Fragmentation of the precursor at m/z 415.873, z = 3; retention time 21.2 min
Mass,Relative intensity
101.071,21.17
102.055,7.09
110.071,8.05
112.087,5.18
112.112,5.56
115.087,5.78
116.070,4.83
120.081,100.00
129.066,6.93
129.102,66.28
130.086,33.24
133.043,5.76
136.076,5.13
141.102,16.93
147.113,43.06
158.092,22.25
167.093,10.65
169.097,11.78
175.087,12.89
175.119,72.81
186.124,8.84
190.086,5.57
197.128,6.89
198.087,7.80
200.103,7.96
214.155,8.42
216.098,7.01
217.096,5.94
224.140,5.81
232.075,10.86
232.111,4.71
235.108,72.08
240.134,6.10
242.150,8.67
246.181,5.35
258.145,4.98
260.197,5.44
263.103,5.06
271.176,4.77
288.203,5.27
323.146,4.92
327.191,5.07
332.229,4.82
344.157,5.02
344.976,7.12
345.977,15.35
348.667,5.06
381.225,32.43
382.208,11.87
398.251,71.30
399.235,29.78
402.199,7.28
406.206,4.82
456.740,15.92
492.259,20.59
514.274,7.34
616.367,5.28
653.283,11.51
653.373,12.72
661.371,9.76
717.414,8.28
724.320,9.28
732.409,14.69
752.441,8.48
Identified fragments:
147.113 → y1 +K
260.197 → y2 +L
653.373 → y5 +H(cam)QA
327.191 → y5++
752.441 → y6 +V
456.740 → y7++ +C(cam)
492.259 → y8++ +A
263.103 → b2 +DF
129.102 → y1-H2O
130.086 → y1-NH3
235.108 → a2
101.071 → imm. Q
110.071 → imm. H
120.081 → imm. F
133.043 → imm. C(cam)
Potential peptides: {"DFAC(cam)VH(cam)QALK": 0.70, "another sequence or form": 0.30}

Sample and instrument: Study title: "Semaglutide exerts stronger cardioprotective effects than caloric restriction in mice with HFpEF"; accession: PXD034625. Material from Mus musculus was analysed. Conditions of this sample: material: blood plasma. Enzymatic digestion was performed using trypsin. Peptides were fragmented with HCD.